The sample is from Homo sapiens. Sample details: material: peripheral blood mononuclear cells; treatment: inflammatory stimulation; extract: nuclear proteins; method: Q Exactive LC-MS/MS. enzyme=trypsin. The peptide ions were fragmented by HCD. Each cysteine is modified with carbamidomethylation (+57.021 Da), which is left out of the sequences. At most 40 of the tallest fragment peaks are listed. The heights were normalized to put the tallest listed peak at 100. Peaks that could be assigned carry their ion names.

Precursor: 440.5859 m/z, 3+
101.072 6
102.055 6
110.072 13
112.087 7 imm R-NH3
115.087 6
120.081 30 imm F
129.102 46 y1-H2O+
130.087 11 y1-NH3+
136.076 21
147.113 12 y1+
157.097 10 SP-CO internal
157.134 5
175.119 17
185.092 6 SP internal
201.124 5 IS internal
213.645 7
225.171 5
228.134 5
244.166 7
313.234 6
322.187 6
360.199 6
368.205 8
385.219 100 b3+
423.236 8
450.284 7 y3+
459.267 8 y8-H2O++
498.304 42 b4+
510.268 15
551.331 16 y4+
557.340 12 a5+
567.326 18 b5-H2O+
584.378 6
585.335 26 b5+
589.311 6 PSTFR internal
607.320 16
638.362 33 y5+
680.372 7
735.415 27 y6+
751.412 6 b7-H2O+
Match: RIDISPSTFRK [0.99]
Modified residues: none
Mass error: +0.1 ppm
Explained intensity: 71%
From protein: Thyroid hormone receptor-associated protein 3 (THRAP3, Q9Y2W1)
Protein positions: 678-688
Taxon: Homo sapiens
Residues whose order the peaks leave open: R1-D3, F9-R10